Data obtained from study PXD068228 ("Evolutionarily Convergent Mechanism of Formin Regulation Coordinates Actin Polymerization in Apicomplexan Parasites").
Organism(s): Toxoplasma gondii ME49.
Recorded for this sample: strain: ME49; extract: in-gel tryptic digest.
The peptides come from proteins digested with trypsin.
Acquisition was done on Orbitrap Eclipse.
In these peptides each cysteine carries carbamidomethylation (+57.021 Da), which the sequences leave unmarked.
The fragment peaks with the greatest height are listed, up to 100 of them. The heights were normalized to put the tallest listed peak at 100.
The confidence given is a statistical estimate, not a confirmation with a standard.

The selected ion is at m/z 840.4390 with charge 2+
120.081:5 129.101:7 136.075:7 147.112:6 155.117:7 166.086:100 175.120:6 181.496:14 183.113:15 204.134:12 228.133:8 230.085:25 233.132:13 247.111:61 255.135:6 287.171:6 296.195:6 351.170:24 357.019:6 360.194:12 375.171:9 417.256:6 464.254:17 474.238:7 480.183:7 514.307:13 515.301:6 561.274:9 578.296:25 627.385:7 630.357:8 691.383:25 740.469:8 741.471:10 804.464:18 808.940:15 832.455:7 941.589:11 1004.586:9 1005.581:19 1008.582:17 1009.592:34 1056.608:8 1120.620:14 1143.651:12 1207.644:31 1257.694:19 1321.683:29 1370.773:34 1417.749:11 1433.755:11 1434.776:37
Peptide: VM(+15.99)LNSDSLLLNLM(+15.99)GK
Estimated probability: 0.99
Modified residues: oxidation on M2 and oxidation on M13
Formula: C71H126N18O24S2
From protein: Prohibitin (TGME49_233100, A0A125YWW4)
Taxon: Toxoplasma gondii
Order not shown by the fragments: V1-M2, S7-L8
Labelled peaks:
- y1-H2O, 129.101
- y1, 147.112
- b2-CH4SO, 183.113
- y2, 204.134
- b2, 247.111
- y3-CH4SO, 287.171
- b3-CH4SO, 296.195
- y3, 351.170
- b3, 360.194
- internal M(+15.99)LN, 375.171
- y4, 464.254
- b4, 474.238
- b5, 561.274
- y5, 578.296
- y6-CH4SO, 627.385
- y6, 691.383
- y7-CH4SO, 740.469
- y7, 804.464
- y9, 1004.586
- y13, 1433.755